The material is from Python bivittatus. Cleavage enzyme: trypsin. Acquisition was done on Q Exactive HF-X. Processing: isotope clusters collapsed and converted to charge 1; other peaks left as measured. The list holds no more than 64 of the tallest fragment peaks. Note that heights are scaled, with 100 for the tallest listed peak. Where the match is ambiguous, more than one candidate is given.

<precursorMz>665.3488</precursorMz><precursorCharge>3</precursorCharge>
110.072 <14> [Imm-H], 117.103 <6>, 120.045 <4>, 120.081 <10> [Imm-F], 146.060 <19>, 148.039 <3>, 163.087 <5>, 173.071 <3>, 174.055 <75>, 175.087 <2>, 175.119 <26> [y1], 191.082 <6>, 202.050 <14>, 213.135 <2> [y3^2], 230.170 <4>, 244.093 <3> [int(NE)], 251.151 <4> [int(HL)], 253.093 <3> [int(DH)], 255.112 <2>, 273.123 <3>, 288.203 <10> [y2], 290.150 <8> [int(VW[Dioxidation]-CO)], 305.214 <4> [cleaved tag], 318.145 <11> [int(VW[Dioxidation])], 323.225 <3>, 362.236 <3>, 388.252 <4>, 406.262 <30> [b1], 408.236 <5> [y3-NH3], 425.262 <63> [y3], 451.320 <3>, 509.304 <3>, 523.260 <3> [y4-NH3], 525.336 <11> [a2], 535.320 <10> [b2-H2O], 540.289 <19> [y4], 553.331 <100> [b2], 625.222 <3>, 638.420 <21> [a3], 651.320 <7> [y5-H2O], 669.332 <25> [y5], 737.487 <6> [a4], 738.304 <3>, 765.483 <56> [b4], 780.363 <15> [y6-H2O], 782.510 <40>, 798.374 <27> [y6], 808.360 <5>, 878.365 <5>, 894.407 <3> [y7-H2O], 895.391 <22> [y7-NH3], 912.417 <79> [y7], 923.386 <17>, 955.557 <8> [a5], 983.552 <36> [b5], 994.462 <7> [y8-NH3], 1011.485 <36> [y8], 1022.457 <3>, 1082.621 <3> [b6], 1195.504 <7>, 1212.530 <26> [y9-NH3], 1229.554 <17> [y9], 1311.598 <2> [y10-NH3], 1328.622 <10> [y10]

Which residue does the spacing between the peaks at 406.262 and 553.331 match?
It works out to 147.069, which fits phenylalanine (F) (residue mass 147.068).

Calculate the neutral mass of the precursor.
1993.025 Da, found by subtracting 1.00728 from the m/z and multiplying the difference by 3.

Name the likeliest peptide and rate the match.
[TMTpro]-TFLVW[Dioxidation]VNEEDHLR - strong

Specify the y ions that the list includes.
y1, y2, y3, y4, y5, y6, y7, y8, y9 and y10.